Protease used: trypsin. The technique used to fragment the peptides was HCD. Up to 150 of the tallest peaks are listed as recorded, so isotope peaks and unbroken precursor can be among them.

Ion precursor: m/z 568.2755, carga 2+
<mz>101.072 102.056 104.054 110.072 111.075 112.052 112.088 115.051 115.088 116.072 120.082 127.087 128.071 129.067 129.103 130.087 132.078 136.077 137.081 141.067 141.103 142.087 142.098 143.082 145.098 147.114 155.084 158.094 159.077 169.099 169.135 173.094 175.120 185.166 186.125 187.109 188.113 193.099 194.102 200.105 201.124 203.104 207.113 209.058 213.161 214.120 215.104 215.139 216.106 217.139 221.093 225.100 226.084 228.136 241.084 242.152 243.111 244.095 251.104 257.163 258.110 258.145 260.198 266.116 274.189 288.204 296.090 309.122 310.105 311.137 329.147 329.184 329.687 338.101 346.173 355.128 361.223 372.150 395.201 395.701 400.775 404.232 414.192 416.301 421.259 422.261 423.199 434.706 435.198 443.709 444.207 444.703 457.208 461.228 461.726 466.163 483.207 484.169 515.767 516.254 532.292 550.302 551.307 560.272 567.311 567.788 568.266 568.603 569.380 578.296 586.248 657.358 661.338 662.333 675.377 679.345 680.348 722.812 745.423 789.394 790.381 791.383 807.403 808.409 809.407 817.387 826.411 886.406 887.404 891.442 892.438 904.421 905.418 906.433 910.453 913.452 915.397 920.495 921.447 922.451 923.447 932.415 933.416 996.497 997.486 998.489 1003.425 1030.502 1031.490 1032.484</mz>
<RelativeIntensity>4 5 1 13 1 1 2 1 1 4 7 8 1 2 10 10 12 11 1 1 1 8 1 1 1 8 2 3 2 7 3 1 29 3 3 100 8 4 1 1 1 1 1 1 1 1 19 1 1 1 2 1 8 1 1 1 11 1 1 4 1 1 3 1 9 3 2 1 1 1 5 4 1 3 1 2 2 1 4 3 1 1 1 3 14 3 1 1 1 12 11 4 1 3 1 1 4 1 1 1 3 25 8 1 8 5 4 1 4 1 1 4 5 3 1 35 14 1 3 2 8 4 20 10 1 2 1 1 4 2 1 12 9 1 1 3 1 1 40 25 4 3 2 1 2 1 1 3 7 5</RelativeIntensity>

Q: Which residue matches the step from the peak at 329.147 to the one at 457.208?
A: Observed 128.061, residue mass 128.059, matched to glutamine (Q).

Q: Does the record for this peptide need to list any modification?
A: Yes, record deamidation on Q5.

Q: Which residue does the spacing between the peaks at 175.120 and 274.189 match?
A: Difference 99.069, in line with valine (V) (residue mass 99.068).

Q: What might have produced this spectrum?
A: DVNQQ(deam)EFVR
How sure: 0.99

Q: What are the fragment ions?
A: 175.12 [y1]; 274.19 [y2]; 421.26 [y3]; 550.30 [y4]; 679.35 [y5]; 807.40 [y6]; 921.45 [y7]; 461.23 [y7^2]; 215.10 [b2]; 329.15 [b3]; 457.21 [b4]; 586.25 [b5]; 158.09 [y1-NH3]; 257.16 [y2-NH3]; 404.23 [y3-NH3]; 532.29 [y4-H2O]; 661.34 [y5-H2O]; 789.39 [y6-H2O]; 790.38 [y6-NH3]; 395.20 [y6-H2O^2]; 904.42 [y7-NH3]; 311.14 [b3-H2O]; 187.11 [a2]; 186.13 [int VN-CO]; 214.12 [int VN]; 243.11 [int NQ]; 258.11 [int QQ(deam)]; 101.07 [Q immonium]; 102.06 [E immonium]; 112.09 [R-NH3 immonium]; 120.08 [F immonium]; 188.11 [a2+i]; 216.11 [b2+i]; 395.70 [y6-H2O^2+i]; 422.26 [y3+i]; 461.73 [y7^2+i]; 551.31 [y4+i]; 680.35 [y5+i]; 791.38 [y6-NH3+i]; 808.41 [y6+i]; 809.41 [y6+2i]; 905.42 [y7-NH3+i]; 922.45 [y7+i]; 923.45 [y7+2i]